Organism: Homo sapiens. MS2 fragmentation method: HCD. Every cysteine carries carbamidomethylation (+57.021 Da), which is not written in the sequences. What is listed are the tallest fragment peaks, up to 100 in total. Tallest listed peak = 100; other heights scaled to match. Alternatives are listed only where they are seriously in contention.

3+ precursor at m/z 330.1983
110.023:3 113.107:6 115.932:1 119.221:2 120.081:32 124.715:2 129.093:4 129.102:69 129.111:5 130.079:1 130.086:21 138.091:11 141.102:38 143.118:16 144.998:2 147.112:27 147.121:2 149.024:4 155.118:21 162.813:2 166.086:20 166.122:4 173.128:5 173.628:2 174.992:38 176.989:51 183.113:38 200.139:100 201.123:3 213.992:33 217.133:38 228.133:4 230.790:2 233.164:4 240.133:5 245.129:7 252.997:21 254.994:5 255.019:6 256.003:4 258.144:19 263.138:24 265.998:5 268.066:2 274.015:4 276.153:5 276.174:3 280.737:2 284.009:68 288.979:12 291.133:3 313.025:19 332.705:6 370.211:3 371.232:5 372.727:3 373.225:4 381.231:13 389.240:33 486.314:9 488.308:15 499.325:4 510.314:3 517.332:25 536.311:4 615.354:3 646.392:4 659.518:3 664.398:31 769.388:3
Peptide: NLPFKLEK
Estimated probability: 99%
Mods: none
Chemical formula: C47H77N11O12
Calculated mass: 987.5753 Da
Error: -2.3 ppm
Matched intensity: 40%
Backbone bonds with an ion: 6 of 7
Fragment annotation: y1+ 147.11, y2+ 276.15, y3+ 389.24, y4+ 517.33, y5+ 664.40, y5++ 332.71, y6++ 381.23, b2+ 228.13, y1-H2O+ 129.10, y1-NH3+ 130.09, y2-H2O+ 258.14, y3-H2O+ 371.23, y4-H2O+ 499.33, y5-H2O+ 646.39, a2+ 200.14, immonium F 120.08